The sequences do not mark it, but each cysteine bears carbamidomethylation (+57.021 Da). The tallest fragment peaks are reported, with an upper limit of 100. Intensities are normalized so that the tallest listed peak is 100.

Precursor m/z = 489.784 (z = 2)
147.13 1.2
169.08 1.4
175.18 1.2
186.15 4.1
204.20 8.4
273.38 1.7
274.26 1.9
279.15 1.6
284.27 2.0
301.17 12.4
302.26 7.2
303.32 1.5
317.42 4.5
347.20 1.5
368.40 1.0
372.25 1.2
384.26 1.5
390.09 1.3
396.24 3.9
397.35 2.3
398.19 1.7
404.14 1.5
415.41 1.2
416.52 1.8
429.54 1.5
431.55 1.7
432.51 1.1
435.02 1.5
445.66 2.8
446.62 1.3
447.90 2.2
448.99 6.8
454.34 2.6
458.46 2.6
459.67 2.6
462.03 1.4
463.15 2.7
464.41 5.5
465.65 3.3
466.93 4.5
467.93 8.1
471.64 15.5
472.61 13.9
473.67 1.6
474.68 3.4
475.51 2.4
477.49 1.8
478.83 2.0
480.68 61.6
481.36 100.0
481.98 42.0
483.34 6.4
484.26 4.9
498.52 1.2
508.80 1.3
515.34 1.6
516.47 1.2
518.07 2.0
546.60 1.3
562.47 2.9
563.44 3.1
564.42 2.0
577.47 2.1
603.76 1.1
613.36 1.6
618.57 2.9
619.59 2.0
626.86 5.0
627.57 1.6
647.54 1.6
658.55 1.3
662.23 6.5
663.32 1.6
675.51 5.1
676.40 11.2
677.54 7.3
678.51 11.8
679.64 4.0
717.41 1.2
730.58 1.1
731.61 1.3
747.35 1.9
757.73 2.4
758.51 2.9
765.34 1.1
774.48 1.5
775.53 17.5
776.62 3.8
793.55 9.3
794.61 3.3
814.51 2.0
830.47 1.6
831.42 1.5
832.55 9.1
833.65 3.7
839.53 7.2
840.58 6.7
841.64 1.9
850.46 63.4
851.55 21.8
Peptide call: KGDTIFIGK, 0.99
Modified residues: none
Calculated monoisotopic mass: 977.5546 Da
Explained intensity: 40%
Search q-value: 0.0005
Precursor neutral mass: 977.553 Da
Fragment assignments: {"850.46": "y8", "480.68": "precursor-H2O 2+", "851.55": "y8 M+1", "775.53": "b7", "301.17": "b3", "678.51": "y6", "793.55": "y7", "832.55": "b8", "204.20": "y2", "464.41": "y4", "317.42": "y3", "679.64": "y6 M+1", "776.62": "b7 M+1", "833.65": "b8 M+1", "794.61": "y7 M+1", "758.51": "b7-NH3", "577.47": "y5", "814.51": "b8-H2O"}

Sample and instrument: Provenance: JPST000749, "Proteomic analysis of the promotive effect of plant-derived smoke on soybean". Proteolysis: trypsin. Mass spectrometer: LTQ Orbitrap. MS2 resolution: low (0.5 m/z tolerance).